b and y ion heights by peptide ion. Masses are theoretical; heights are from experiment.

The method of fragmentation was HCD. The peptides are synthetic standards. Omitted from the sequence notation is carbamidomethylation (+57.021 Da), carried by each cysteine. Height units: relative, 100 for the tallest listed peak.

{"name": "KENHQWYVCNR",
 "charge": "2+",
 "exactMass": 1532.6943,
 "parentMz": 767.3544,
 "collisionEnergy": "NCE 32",
 "x": [175.119, 258.145, 289.162, 372.188, 449.193, 509.247, 548.261, 581.764, 637.305, 638.786, 703.307, 711.324, 823.385, 897.404, 1025.462, 1085.516, 1162.521, 1276.564],
 "ab": [20, 12, 13, 10, 37, 36, 23, 29, 22, 34, 21, 53, 12, 100, 92, 10, 41, 21],
 "label": ["y1", "b2", "y2", "b3", "y3", "b4", "y4", "y8++", "b5", "y9++", "y10++", "y5", "b6", "y6", "y7", "b8", "y8", "y9"]}

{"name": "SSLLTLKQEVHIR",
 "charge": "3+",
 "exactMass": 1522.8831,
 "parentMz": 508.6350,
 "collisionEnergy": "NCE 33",
 "x": [175.071, 175.119, 288.155, 288.203, 425.262, 436.266, 455.267, 511.809, 524.330, 562.333, 618.875, 653.373, 675.417, 718.933, 781.432, 909.526],
 "ab": [27, 70, 19, 20, 37, 7, 57, 27, 19, 100, 96, 41, 43, 11, 62, 26],
 "label": ["b2", "y1", "b3", "y2", "y3", "b8++", "y7++", "y8++", "y4", "y9++", "y10++", "y5", "y11++", "y12++", "y6", "y7"]}

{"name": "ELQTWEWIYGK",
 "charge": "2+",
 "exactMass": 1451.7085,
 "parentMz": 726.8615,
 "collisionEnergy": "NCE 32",
 "x": [147.113, 204.134, 243.134, 367.198, 371.193, 472.240, 480.282, 658.320, 666.361, 795.404, 973.441, 981.483, 1082.531, 1210.589],
 "ab": [21, 52, 8, 100, 9, 6, 43, 4, 42, 47, 3, 47, 55, 20],
 "label": ["y1", "y2", "b2", "y3", "b3", "b4", "y4", "b5", "y5", "y6", "b7", "y7", "y8", "y9"]}